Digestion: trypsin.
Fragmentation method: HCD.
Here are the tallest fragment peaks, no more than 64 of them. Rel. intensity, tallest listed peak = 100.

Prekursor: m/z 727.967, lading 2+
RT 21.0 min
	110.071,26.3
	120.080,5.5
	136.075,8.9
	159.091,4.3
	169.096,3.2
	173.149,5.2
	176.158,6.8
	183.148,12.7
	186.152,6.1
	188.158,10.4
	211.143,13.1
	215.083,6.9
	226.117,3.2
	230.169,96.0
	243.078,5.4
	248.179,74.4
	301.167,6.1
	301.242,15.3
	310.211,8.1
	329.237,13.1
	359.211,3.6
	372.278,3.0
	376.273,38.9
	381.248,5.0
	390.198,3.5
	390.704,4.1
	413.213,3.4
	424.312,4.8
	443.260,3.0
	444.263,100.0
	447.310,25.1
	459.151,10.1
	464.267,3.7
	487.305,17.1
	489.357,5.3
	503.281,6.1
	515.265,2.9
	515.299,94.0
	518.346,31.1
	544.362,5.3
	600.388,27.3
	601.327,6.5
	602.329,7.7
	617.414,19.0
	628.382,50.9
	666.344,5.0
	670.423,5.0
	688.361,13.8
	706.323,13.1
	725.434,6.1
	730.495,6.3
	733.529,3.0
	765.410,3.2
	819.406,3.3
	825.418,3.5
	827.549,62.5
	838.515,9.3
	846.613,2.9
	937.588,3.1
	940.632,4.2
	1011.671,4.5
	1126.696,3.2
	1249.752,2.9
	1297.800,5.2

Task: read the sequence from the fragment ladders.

Given a precursor m/z of 727.967 and a charge of 2+, the neutral mass equals 1453.919 Da.

y series, C-terminal residue first, counted from water plus a proton (19.018):
y1 376.273: +357.255 = K(+229.16)
y2 447.310: +71.037 = A
y3 518.346: +71.036 = A
y4 617.414: +99.068 = V
y5 730.495: +113.081 = L/I
y6 827.549: +97.054 = P
y7 940.632: +113.083 = L/I
y8 1011.671: +71.039 = A
y9 1126.696: +115.025 = D
Delta mass, final y ion to intact peptide (MH+): 328.23 = V with the terminal +229.16

Reading the b ions from the N-terminus, with a proton (1.007) as the start:
b1 329.237: +328.230 = V with the terminal +229.16
b2 444.263: +115.026 = D
b3 515.299: +71.036 = A
b4 628.382: +113.083 = L/I
b5 725.434: +97.052 = P
b6 838.515: +113.081 = L/I
b7 937.588: +99.073 = V
The last b ion falls 499.33 short of MH+ minus water, which corresponds to a gap (residues unknown)

Record: peptide [TMT6plex]-VDAIPIVAAK[TMT6plex], matched; mass 1453.927 Da, calculated. Telling L from I takes more than these masses.

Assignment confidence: very high, 99%
Fragment ions: 183.148 internal IP-CO; 211.143 internal IP; 230.169 tag ion; 301.242 a1; 310.211 internal PIV; 329.237 b1; 376.273 y1; 381.248 internal PIVA; 444.263 b2; 447.310 y2; 487.305 a3; 515.299 b3; 518.346 y3; 600.388 y4-NH3; 617.414 y4; 628.382 b4; 725.434 b5; 730.495 y5; 827.549 y6; 838.515 b6; 937.588 b7; 940.632 y7; 1011.671 y8; 1126.696 y9